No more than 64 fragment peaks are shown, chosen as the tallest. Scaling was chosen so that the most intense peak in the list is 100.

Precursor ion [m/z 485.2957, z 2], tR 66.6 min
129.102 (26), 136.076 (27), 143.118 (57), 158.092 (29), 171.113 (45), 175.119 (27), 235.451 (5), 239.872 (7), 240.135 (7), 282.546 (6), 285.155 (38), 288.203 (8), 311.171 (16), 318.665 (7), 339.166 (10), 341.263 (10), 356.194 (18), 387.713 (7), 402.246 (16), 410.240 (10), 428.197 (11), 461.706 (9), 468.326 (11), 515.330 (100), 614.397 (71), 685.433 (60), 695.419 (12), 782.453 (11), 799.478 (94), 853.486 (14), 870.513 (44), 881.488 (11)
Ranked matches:
- VANAVINLR (confidence 99%)
Mods: none
Share of listed intensity explained: 78%
Bonds covered: 8 of 8
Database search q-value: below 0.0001
From protein: DNA replication ATP-dependent helicase/nuclease DNA2 (DNA2, P51530)
Observed mass: 968.577 Da
Order not fixed by the main ion series: none
Annotation:
175.119,y1+
288.203,y2+
402.246,y3+
515.330,y4+
614.397,y5+
685.433,y6+
799.478,y7+
870.513,y8+
171.113,b2+
285.155,b3+
356.194,b4+
158.092,y1-NH3+
782.453,y7-NH3+
853.486,y8-NH3+
339.166,b4-NH3+
143.118,a2+

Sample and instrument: This sample is of Homo sapiens origin. Sample conditions: strain: MDA-MB-231; material: cell lysate; extract: RNA pull-down with biotinylated antisense probe, on-bead tryptic digest. Digestion protease: trypsin. Peptides were fragmented with HCD and the spectra were recorded on Orbitrap Exploris 480.